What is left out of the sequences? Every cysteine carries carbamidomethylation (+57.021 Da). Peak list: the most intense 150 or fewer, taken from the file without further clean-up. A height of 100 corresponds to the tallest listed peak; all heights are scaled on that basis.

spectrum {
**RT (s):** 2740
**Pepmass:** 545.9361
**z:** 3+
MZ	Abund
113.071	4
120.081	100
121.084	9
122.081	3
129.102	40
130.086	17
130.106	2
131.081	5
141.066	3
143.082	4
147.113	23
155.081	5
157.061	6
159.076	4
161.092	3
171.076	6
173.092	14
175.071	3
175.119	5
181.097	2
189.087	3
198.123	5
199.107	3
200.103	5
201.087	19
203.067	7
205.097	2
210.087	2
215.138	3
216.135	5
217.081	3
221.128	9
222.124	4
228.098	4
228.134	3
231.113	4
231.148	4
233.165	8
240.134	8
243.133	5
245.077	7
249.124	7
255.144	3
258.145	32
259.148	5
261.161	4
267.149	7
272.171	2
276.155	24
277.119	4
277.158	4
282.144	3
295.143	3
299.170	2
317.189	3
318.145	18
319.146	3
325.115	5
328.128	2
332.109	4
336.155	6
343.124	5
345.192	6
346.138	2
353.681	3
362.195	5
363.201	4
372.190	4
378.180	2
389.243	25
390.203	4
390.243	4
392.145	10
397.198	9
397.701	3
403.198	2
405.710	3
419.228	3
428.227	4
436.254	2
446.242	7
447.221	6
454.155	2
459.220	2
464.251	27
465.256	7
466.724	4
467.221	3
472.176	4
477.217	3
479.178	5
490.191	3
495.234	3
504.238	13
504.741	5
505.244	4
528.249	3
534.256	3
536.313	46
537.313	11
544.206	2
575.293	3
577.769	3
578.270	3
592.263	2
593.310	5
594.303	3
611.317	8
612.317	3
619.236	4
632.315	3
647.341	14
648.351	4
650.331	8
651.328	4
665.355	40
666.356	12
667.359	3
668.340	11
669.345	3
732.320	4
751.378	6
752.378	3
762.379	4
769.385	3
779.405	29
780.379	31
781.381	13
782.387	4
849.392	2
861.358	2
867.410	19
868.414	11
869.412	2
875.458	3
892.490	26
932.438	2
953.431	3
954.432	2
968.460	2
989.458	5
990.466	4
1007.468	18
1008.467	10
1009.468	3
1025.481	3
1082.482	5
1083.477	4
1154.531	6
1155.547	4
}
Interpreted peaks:
147.113	y1
276.155	y2
389.243	y3
536.313	y4
665.355	y5
780.379	y6
867.410	y7
968.460	y8
1025.481	y9
216.135	b2
464.251	b4
611.317	b5
668.340	b6
769.385	b7
129.102	y1-H2O
130.086	y1-NH3
258.145	y2-H2O
647.341	y5-H2O
849.392	y7-H2O
1007.468	y9-H2O
504.238	y9-H2O++
1154.531	y10-H2O
577.769	y10-H2O++
198.123	b2-H2O
199.107	b2-NH3
299.170	b3-H2O
446.242	b4-H2O
447.221	b4-NH3
593.310	b5-H2O
650.331	b6-H2O
751.378	b7-H2O
953.431	b9-H2O
477.217	b9-H2O++
1082.482	b10-H2O
436.254	a4
131.081	internal-GT-CO
141.066	internal-GT-H2O
159.076	internal-GT
161.092	internal-ST-CO
171.076	internal-ST-H2O
175.071	internal-SD-CO
189.087	internal-ST
203.067	internal-SD
205.097	internal-FG
215.138	internal-IE-CO
217.081	internal-DE-CO
221.128	internal-TF-CO
231.113	internal-TF-H2O
233.165	internal-FI-CO
243.133	internal-IE
245.077	internal-DE
249.124	internal-TF
261.161	internal-FI
267.149	internal-FF-CO
277.119	internal-EF
295.143	internal-FF
318.145	internal-STF-H2O
332.109	internal-SDE
336.155	internal-STF
372.190	internal-EFI-H2O
390.203	internal-EFI
392.145	internal-DEF
479.178	internal-SDEF
120.081	imm F
121.084	imm F M+1
130.106	y1-H2O M+1
259.148	y2-H2O M+1
277.158	y2 M+1
319.146	internal-STF-H2O M+1
390.243	y3 M+1
465.256	b4 M+1
504.741	y9-H2O++ M+1
505.244	y9-H2O++ M+2
537.313	y4 M+1
578.270	y10-H2O++ M+1
612.317	b5 M+1
666.356	y5 M+1
667.359	y5 M+2
669.345	b6 M+1
752.378	b7-H2O M+1
781.381	y6 M+1
782.387	y6 M+2
868.414	y7 M+1
869.412	y7 M+2
954.432	b9-H2O M+1
1008.467	y9-H2O M+1
1009.468	y9-H2O M+2
1083.477	b10-H2O M+1
Call: KSTFFGTSDEFIEK
Assignment confidence: 99%
Modifications: none | Formula: C75H110N16O25 | Calculated mass: 1634.7828 Da | Precursor error: +2.2 ppm | Matched intensity: 74% | Cleavages seen: 11 of 13 | Protein's organism: Homo sapiens | Measured neutral mass: 1634.786 Da

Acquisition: The sample comes from Homo sapiens. The method of fragmentation was HCD.